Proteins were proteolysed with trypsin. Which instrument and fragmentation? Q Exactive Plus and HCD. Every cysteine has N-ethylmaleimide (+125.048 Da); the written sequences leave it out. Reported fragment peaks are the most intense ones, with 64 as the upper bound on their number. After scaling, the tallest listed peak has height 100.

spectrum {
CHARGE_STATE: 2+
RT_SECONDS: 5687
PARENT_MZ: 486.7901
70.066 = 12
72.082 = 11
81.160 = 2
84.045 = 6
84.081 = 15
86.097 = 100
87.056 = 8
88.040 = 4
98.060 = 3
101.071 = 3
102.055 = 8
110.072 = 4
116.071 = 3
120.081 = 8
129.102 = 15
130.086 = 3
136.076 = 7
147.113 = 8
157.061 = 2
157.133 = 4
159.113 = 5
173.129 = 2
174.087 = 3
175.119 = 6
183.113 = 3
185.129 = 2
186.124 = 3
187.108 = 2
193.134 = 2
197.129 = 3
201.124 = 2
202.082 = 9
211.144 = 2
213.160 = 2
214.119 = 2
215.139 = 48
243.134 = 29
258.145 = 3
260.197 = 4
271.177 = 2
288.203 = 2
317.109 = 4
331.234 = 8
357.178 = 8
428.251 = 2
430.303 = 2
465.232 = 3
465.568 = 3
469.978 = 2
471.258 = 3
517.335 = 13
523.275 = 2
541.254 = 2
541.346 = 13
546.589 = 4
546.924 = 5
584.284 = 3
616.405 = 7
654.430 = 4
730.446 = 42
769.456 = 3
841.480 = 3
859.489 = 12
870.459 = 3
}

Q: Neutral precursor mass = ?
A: 971.566 Da = 2 × (m/z − 1.00728).

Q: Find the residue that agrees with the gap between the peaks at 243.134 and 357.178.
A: It works out to 114.044, which fits asparagine (N) (residue mass 114.043).

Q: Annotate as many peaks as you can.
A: 147.113 (y1); 260.197 (y2); 331.234 (y3); 430.303 (y4); 517.335 (y5); 616.405 (y6); 730.446 (y7); 859.489 (y8); 243.134 (b2); 357.178 (b3); 129.102 (y1-H2O); 130.086 (y1-NH3); 841.480 (y8-H2O); 215.139 (a2); 157.133 (internal AL-CO); 159.113 (internal VS-CO); 185.129 (internal AL); 186.124 (internal NV-CO); 187.108 (internal VS); 214.119 (internal NV); 258.145 (internal SVA); 72.082 (immonium V); 84.045 (immonium E-H2O); 84.081 (immonium K-NH3); 86.097 (immonium L/I); 87.056 (immonium N); 102.055 (immonium E)

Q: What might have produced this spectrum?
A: LENVSVALK
Confidence: 0.99

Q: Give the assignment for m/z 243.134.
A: The ion b2 gives the peak at m/z 243.134; it corresponds to the first 2 residues (LE), charge 1+.

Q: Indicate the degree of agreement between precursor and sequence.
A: A theoretical m/z of 486.7898 puts the error at +0.5 ppm.

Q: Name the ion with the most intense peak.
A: What appears at m/z 86.097 is immonium L/I, namely the immonium ion of leucine or isoleucine.